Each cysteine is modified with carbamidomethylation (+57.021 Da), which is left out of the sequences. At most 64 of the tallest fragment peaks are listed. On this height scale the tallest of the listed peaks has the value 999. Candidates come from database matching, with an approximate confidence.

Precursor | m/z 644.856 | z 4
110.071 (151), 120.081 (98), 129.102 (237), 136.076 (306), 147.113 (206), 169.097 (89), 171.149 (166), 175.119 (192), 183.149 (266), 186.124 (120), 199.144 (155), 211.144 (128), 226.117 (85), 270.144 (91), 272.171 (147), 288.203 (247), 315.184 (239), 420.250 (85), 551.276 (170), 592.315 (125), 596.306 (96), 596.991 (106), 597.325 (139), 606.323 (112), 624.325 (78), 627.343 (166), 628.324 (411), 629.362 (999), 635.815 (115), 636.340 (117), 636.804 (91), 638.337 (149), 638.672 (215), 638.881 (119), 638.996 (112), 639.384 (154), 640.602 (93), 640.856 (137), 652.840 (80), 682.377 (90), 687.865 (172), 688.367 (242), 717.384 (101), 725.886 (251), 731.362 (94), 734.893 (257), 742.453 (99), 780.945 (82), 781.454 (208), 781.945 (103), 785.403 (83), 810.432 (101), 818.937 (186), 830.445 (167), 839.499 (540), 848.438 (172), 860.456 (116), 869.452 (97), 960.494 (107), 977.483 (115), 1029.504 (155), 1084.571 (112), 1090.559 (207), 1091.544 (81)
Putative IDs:
1. QTEREKPQALVTSPATPLPAGSGIK - 0.90
Mods: none; Explained intensity: 39%; Bond coverage: 9 of 24; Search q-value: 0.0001; Protein's organism: Mus musculus; Observed mass: 2575.395 Da; Residues the ladder does not order: Q1-P7, Q8-V11, T12-S13, P14-A15, A20-I24
Peak identities:
129.102	y1-H2O
147.113	y1
226.117	int. PAG
270.144	int. PAT
315.184	y7 2+
420.250	y9 2+
629.362	y7
640.602	parent-NH3 4+
640.856	b11 2+
682.377	b19 3+
725.886	b13-H2O 2+
734.893	b13 2+
742.453	y8
781.454	y17-H2O 2+
781.945	y17-NH3 2+
810.432	b15-NH3 2+
818.937	b15 2+
839.499	y9
860.456	b16-H2O 2+
869.452	b7

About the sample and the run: Species in the dataset: Homo sapiens and Mus musculus. Conditions of this sample: strain: C57BL/6; material: cerebellum; genotype: wild type; extract: whole tissue lysate (8 M urea); method: Orbitrap Exploris 480. Proteins were digested with trypsin. Method used for fragmentation: HCD.